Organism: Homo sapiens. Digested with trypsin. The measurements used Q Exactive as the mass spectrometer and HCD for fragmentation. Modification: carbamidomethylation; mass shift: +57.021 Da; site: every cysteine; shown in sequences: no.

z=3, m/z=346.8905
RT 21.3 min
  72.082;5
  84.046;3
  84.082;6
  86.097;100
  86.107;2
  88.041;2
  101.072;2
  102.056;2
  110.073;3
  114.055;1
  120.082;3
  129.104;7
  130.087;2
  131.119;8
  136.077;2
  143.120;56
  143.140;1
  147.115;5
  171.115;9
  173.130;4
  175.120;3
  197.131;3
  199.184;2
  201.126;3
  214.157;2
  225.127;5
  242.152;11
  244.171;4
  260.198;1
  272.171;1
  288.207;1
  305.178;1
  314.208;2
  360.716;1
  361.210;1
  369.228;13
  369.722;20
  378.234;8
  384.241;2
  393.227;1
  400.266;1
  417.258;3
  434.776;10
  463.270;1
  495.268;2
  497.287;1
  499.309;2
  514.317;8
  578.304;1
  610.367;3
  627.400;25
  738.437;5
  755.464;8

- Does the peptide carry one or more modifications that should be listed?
  No modification to report.

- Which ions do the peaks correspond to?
  147.115: y1, 244.171: y2, 514.317: y4, 627.400: y5, 314.208: y5 2+, 755.464: y6, 378.234: y6 2+, 434.776: y7 2+, 171.115: b2, 129.104: y1-H2O, 130.087: y1-NH3, 497.287: y4-NH3, 610.367: y5-NH3, 738.437: y6-NH3, 369.722: y6-NH3 2+, 143.120: a2, 214.157: int(IQ-CO), 242.152: int(IQ), 384.241: int(LNR), 84.046: Q-NH3 immonium, 84.082: K-NH3 immonium, 86.097: L/I immonium, 101.072: Q immonium

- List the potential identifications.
  GLIQLNRPK 0.99

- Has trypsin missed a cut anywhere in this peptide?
  No missed cleavages.